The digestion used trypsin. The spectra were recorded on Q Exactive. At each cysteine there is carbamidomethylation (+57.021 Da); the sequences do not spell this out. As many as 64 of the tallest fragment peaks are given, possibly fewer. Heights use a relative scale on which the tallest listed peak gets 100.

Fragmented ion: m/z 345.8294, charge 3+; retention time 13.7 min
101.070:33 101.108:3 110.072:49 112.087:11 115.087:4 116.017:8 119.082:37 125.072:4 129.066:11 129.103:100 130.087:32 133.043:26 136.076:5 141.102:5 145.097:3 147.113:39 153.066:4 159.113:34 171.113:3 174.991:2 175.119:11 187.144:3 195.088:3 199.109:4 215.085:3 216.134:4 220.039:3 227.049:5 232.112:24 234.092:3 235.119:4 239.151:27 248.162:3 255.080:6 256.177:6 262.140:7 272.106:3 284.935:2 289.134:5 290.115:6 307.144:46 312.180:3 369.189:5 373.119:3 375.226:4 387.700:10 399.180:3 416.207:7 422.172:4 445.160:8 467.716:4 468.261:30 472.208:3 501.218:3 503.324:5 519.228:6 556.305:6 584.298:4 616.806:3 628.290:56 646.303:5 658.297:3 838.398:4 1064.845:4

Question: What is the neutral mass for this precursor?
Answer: From (m/z − 1.00728) × 3 we get 1034.466 Da.

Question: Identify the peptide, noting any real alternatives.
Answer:
1) TCVRPDCK | 0.99

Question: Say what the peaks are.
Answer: immonium K (101.11), immonium R-NH3 (112.09), y1-H2O (129.10), y1-NH3 (130.09), immonium C(cam) (133.04), y1 (147.11), a2 (234.09), y2-H2O (289.13), y2-NH3 (290.12), y2 (307.14), internal RPD (369.19), internal PDC (373.12), y6++ (387.70), internal CVR (416.21), y3 (422.17), y7++ (467.72), internal VRPD (468.26), y4-H2O (501.22), y4 (519.23), y5-NH3 (658.30)

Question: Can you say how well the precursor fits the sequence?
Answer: With a calculated m/z of 345.8285, the error comes to +2.5 ppm.

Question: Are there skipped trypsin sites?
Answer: No missed cleavages.